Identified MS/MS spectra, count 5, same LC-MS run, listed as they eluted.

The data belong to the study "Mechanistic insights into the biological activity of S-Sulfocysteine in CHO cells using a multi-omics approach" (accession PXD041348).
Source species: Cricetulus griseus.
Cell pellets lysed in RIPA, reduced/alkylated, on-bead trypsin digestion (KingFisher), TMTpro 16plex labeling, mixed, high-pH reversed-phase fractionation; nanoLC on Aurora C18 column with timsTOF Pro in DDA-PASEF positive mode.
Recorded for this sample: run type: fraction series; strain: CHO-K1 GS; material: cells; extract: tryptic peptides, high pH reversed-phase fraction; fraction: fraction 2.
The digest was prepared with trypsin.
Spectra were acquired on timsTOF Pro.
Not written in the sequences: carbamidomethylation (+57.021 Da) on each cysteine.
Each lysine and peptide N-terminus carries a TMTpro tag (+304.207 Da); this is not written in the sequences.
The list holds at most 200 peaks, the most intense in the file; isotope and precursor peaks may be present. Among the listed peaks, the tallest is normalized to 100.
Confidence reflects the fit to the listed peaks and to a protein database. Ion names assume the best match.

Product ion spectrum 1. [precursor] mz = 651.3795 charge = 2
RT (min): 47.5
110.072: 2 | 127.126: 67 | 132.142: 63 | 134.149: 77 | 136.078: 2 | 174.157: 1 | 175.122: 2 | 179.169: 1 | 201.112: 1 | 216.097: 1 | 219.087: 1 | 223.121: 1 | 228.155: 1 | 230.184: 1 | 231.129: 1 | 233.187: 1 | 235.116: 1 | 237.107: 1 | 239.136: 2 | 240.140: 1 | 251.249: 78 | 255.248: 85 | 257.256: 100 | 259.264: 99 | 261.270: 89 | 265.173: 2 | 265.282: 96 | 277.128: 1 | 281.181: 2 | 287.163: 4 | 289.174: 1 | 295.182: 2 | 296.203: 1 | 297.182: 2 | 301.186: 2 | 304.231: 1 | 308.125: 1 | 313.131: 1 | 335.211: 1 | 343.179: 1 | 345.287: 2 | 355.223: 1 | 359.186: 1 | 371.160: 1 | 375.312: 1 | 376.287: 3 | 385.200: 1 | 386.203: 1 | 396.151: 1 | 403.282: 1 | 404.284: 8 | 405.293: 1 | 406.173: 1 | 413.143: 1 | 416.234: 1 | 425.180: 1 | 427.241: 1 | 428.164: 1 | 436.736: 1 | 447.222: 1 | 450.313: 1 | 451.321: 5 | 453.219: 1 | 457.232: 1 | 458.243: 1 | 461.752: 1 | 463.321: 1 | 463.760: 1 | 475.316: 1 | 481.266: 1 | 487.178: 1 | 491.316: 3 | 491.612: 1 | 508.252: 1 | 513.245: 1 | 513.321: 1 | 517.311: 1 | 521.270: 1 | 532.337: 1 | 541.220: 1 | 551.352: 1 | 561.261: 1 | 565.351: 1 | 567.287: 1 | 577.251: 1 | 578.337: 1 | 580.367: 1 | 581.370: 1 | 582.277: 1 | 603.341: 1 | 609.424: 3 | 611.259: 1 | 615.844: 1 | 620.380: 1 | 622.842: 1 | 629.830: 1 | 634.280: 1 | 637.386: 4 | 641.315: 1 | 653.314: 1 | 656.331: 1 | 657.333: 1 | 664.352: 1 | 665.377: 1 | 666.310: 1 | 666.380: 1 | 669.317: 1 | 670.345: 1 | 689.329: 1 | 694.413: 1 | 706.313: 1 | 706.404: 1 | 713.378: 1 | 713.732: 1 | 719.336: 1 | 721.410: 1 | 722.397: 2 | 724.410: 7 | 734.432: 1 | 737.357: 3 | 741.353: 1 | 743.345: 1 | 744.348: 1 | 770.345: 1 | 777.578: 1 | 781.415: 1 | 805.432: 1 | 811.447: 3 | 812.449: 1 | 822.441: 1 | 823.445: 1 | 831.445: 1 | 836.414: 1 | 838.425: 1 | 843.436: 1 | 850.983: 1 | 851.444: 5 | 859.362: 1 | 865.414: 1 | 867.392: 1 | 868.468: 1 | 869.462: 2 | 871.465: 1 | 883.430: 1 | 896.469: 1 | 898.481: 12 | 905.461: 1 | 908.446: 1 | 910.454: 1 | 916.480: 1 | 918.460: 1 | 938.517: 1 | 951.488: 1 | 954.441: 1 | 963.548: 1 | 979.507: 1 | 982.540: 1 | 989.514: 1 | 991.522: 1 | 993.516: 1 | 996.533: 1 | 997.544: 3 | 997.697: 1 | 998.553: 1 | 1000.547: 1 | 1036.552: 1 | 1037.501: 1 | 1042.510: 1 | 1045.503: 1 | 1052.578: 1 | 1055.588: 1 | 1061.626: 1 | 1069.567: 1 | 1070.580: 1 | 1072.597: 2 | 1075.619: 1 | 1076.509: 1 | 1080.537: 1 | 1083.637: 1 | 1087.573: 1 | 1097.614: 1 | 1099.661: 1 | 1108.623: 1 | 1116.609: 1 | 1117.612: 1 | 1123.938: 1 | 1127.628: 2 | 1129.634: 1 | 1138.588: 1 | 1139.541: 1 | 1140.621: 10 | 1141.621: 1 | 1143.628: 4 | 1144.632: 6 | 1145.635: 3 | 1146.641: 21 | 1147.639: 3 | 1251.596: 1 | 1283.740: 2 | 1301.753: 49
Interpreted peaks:
m/z 127.13: reporter ion
m/z 132.14: reporter ion
m/z 134.15: reporter ion
m/z 376.29: a_1
m/z 404.28: b_1
m/z 451.32: y_1
m/z 463.32: a_2
m/z 491.32: b_2
m/z 580.37: y_2
m/z 581.37: y_2 isotope
m/z 637.39: y_3
m/z 665.38: b_4
m/z 666.38: b_4 isotope
m/z 706.40: y_4-H2O
m/z 722.40: b_5
m/z 724.41: y_4
m/z 811.45: y_5
m/z 812.45: y_5 isotope
m/z 823.45: a_6
m/z 851.44: b_6
m/z 898.48: y_6
m/z 1301.75: precursor
Call: VSSSGEK (90%)
Molecular formula: C43[13C]14H98N10[15N]4O19
Calculated mass: 1300.7484 Da
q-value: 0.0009

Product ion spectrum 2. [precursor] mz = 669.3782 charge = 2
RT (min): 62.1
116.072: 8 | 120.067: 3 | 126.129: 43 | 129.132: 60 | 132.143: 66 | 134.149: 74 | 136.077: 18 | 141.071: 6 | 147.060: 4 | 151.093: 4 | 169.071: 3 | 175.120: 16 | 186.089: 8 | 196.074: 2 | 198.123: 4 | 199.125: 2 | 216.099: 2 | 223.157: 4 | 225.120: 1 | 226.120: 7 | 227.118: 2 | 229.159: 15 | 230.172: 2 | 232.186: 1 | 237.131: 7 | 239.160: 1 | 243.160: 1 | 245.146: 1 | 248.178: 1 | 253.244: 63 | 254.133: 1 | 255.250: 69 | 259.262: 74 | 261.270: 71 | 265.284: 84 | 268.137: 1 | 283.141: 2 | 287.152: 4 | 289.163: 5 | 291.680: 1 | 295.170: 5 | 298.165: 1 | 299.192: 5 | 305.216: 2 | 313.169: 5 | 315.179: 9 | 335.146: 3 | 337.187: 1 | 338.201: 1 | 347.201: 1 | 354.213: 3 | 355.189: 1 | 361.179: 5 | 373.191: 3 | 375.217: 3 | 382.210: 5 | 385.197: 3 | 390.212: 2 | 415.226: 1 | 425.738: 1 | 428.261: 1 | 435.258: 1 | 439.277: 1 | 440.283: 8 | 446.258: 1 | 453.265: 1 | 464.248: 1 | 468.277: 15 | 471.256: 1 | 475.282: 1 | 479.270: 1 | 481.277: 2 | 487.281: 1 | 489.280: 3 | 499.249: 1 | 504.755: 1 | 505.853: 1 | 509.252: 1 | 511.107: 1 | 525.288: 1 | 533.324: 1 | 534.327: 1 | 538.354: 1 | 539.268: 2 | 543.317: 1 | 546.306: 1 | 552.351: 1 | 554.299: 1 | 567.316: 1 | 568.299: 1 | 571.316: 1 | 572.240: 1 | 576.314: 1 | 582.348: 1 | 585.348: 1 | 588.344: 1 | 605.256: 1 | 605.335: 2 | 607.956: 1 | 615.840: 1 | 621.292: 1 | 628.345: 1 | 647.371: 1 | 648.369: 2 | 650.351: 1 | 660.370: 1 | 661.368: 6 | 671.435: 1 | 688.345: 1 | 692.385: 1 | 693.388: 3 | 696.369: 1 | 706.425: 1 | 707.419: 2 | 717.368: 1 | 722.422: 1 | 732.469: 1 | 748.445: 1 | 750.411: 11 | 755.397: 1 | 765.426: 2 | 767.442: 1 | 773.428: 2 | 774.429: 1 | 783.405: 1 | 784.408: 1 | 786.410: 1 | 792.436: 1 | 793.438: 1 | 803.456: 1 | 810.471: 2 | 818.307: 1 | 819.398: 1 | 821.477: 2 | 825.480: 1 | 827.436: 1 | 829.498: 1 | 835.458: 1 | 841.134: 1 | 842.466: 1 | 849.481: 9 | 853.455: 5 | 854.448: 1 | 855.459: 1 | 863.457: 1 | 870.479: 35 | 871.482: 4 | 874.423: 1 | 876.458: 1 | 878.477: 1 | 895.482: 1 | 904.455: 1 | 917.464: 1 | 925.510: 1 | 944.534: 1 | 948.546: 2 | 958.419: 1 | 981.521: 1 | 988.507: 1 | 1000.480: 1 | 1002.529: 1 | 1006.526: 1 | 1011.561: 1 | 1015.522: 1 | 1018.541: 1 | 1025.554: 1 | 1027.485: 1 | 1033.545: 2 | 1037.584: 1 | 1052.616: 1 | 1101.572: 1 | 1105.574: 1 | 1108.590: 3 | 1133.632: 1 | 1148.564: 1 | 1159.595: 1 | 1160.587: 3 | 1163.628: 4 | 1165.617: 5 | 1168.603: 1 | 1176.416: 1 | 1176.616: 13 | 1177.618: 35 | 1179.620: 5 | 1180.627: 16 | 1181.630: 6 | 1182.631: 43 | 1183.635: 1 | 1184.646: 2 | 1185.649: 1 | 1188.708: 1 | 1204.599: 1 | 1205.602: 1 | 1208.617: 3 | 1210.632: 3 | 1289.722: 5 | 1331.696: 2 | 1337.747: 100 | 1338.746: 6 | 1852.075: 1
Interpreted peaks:
m/z 126.13: reporter ion
m/z 129.13: reporter ion
m/z 132.14: reporter ion
m/z 134.15: reporter ion
m/z 136.08: imm Y
m/z 175.12: y_1
m/z 245.15: y_4^2
m/z 305.22: intact tag
m/z 390.21: y_3
m/z 440.28: a_1
m/z 468.28: b_1
m/z 489.28: y_4
m/z 571.32: y_5-NH3
m/z 588.34: y_5
m/z 628.35: y_6-NH3
m/z 660.37: precursor-H2O^2
m/z 693.39: b_3
m/z 750.41: b_4
m/z 773.43: y_7
m/z 774.43: y_7 isotope
m/z 849.48: b_5
m/z 853.46: y_8-NH3
m/z 870.48: y_8
m/z 871.48: y_8 isotope
m/z 948.55: b_6
m/z 1018.54: b_7-NH3
m/z 1163.63: b_8
m/z 1337.75: precursor
m/z 1338.75: precursor isotope
Call: YPQGVVSQR (90%)
Molecular formula: C53[13C]7H97N15[15N]2O17
Calculated mass: 1336.7424 Da
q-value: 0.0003

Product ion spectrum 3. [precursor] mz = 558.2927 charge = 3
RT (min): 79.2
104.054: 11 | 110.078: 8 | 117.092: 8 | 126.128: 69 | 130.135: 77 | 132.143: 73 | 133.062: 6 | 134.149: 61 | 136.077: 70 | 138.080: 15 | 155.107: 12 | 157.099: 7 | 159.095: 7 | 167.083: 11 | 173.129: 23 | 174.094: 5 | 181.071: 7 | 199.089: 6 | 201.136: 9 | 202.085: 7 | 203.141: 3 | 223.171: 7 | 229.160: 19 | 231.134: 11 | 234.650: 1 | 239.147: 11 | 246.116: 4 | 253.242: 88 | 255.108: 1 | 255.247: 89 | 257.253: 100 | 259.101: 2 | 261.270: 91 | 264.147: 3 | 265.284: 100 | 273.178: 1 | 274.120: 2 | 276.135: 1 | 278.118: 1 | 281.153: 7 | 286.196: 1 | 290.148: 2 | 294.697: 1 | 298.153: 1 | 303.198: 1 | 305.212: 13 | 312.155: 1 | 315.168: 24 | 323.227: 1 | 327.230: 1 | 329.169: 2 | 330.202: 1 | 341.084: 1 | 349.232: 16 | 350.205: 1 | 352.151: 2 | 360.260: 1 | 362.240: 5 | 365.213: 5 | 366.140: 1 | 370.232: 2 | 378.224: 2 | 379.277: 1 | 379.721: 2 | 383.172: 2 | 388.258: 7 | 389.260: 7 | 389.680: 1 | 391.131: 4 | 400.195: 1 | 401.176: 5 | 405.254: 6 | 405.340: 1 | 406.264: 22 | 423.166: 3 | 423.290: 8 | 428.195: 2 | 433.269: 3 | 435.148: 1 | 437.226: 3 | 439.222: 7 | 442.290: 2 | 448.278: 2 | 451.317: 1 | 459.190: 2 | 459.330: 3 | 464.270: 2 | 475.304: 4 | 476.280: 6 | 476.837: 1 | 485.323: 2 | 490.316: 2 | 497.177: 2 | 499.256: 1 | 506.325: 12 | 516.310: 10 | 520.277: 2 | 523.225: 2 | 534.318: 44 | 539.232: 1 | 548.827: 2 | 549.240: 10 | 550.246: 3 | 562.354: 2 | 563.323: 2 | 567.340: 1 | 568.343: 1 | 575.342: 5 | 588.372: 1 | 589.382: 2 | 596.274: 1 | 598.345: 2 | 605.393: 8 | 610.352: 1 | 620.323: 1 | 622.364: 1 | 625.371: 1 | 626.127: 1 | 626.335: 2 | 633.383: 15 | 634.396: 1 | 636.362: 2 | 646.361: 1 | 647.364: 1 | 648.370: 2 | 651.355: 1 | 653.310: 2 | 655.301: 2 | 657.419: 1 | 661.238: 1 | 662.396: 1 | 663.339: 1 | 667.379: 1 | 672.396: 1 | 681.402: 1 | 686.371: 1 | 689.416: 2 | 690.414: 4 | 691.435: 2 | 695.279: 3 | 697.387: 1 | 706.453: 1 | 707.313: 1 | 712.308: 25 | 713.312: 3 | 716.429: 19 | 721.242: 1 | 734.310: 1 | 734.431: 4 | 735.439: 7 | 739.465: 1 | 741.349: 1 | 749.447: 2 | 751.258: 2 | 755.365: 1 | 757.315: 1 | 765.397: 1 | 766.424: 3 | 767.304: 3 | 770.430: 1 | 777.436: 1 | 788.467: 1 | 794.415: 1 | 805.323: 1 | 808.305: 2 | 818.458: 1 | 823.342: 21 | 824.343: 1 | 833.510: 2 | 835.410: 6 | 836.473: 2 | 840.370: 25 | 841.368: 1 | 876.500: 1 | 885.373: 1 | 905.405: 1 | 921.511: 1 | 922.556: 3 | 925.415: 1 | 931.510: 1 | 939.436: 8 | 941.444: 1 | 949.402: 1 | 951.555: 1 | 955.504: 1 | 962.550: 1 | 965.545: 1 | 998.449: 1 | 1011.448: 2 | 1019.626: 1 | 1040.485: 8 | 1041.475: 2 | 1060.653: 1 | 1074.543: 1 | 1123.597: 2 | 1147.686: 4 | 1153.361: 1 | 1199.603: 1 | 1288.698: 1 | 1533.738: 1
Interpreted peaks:
m/z 104.05: imm M
m/z 126.13: reporter ion
m/z 130.14: reporter ion
m/z 132.14: reporter ion
m/z 134.15: reporter ion
m/z 136.08: imm Y
m/z 290.15: y_2
m/z 305.21: intact tag
m/z 400.20: y_3-H2O
m/z 401.18: y_3-NH3
m/z 406.26: b_1
m/z 506.33: a_2
m/z 516.31: b_2-H2O
m/z 534.32: b_2
m/z 549.24: y_4
m/z 550.25: y_4 isotope
m/z 605.39: a_3
m/z 633.38: b_3
m/z 695.28: y_5-NH3
m/z 712.31: y_5
m/z 713.31: y_5 isotope
m/z 716.43: b_4-H2O
m/z 734.43: b_4
m/z 823.34: y_6-NH3
m/z 824.34: y_6-NH3 isotope
m/z 833.51: b_5
m/z 840.37: y_6
m/z 841.37: y_6 isotope
m/z 939.44: y_7
m/z 1040.49: y_8
Call: TQVTVQYMQDR (99%)
Molecular formula: C65[13C]7H118N18[15N]2O23S
Calculated mass: 1671.8575 Da
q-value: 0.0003

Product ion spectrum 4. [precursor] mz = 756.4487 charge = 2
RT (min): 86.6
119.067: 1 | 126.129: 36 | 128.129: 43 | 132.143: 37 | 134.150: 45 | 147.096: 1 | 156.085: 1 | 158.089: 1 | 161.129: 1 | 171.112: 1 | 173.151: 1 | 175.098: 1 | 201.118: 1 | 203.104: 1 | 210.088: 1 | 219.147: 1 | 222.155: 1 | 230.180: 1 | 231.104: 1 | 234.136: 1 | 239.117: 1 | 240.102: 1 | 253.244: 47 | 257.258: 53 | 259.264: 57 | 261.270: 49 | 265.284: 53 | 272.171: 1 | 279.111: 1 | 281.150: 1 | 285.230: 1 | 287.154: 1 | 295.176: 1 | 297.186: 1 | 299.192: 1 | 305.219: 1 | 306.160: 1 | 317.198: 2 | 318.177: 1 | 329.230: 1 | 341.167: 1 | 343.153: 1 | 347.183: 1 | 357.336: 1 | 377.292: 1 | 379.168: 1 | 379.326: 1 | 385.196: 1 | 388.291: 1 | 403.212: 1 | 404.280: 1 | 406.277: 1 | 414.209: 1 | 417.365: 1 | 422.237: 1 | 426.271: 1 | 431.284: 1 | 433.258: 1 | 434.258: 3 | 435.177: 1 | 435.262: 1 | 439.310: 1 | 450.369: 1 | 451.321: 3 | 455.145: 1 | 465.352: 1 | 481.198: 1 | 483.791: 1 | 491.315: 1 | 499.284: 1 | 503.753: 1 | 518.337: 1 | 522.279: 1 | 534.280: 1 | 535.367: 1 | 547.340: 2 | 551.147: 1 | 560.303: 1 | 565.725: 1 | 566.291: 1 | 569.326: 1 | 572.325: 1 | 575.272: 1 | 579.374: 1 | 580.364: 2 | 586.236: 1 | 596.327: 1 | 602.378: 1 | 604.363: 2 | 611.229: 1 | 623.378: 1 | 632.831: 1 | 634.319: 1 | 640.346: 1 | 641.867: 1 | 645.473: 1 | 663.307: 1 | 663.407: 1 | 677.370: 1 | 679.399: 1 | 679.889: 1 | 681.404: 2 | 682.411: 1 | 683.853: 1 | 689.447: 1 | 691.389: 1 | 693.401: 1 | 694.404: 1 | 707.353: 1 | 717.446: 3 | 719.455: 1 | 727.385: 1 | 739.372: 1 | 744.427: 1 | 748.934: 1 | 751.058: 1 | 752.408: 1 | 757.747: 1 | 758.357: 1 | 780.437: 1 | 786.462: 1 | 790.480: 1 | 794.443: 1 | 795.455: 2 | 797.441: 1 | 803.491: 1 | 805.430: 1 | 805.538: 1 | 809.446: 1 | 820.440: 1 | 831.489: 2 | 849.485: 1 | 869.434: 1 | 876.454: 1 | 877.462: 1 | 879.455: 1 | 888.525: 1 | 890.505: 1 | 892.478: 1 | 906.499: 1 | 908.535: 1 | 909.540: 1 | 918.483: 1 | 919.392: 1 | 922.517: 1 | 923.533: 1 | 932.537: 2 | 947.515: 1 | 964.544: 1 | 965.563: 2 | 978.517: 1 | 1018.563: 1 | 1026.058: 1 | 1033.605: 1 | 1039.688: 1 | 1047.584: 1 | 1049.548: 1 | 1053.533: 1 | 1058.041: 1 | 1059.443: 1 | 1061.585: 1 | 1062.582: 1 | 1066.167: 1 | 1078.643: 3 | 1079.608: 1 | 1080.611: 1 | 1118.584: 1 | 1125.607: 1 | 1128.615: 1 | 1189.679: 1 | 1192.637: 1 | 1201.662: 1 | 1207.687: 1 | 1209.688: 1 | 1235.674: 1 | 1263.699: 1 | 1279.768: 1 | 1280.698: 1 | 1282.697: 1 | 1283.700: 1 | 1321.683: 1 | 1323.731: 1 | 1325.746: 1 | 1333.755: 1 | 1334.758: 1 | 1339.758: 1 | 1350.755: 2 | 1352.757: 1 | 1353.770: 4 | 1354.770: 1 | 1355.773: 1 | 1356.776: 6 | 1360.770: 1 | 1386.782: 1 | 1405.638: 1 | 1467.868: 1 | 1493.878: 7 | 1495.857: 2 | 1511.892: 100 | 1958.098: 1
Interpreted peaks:
m/z 126.13: reporter ion
m/z 128.13: reporter ion
m/z 132.14: reporter ion
m/z 134.15: reporter ion
m/z 434.26: b_1
m/z 435.26: b_1 isotope
m/z 451.32: y_1
m/z 547.34: b_2
m/z 580.36: y_2
m/z 604.36: b_3
m/z 663.41: y_3-H2O
m/z 681.40: y_3
m/z 682.41: y_3 isotope
m/z 689.45: a_4
m/z 717.45: b_4
m/z 795.46: y_4
m/z 803.49: a_5
m/z 831.49: b_5
m/z 908.54: y_5
m/z 932.54: b_6
m/z 965.56: y_6
m/z 1061.59: b_7
m/z 1078.64: y_7
m/z 1511.89: precursor
Call: ELGLNTEK (90%)
Molecular formula: C54[13C]14H116N12[15N]4O21
Calculated mass: 1510.8852 Da
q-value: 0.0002

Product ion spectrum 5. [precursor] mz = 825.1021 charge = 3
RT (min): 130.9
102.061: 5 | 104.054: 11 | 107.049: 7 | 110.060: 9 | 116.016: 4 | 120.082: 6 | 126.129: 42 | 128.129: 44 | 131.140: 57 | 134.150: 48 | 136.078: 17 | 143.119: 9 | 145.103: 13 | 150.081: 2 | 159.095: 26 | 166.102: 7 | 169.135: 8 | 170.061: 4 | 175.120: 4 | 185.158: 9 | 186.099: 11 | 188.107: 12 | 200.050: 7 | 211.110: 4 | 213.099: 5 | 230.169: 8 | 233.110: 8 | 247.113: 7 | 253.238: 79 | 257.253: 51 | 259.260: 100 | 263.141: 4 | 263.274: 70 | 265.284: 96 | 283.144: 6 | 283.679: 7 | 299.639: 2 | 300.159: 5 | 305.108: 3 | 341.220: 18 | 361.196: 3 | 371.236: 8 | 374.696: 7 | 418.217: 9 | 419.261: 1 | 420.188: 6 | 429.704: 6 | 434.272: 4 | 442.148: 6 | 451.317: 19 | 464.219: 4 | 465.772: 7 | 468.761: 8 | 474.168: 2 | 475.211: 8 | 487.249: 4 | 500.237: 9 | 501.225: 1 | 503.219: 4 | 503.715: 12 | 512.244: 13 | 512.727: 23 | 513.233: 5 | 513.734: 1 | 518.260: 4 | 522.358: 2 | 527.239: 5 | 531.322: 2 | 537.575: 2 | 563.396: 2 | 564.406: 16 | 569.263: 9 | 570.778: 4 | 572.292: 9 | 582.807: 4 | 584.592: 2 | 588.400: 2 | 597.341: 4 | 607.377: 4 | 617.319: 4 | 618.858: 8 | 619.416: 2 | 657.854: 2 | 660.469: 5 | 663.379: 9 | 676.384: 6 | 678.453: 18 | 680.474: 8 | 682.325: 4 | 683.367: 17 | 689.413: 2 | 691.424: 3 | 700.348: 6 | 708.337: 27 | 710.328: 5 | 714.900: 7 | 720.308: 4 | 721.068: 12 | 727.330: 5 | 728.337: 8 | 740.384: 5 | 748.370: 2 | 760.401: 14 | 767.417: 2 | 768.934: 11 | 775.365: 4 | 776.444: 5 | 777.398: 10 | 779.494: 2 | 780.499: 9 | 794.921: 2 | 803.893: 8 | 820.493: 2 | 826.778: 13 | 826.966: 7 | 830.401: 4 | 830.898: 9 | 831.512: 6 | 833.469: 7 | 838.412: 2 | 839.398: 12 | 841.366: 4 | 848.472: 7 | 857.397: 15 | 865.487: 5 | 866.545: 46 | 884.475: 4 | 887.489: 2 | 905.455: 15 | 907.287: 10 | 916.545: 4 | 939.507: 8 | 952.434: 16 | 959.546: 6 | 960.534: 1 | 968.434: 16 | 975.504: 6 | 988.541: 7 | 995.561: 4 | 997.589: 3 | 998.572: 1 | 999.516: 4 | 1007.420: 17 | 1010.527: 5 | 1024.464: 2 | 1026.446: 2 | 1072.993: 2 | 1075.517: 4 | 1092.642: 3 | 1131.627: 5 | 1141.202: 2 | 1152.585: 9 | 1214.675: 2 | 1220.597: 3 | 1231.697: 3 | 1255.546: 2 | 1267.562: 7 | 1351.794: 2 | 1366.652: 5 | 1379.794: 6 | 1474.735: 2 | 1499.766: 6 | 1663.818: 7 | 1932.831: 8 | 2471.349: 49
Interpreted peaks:
m/z 104.05: imm M
m/z 126.13: reporter ion
m/z 128.13: reporter ion
m/z 131.14: reporter ion
m/z 134.15: reporter ion
m/z 419.26: b_1
m/z 451.32: y_1
m/z 564.41: y_2
m/z 678.45: y_3
m/z 708.34: b_3
m/z 779.49: y_4
m/z 995.56: y_6
m/z 1007.42: b_6-NH3
m/z 1024.46: b_6
Call: NECMQGLEVIESTNLK (90%)
Molecular formula: C92[13C]14H179N23[15N]4O35S2
Calculated mass: 2472.2849 Da
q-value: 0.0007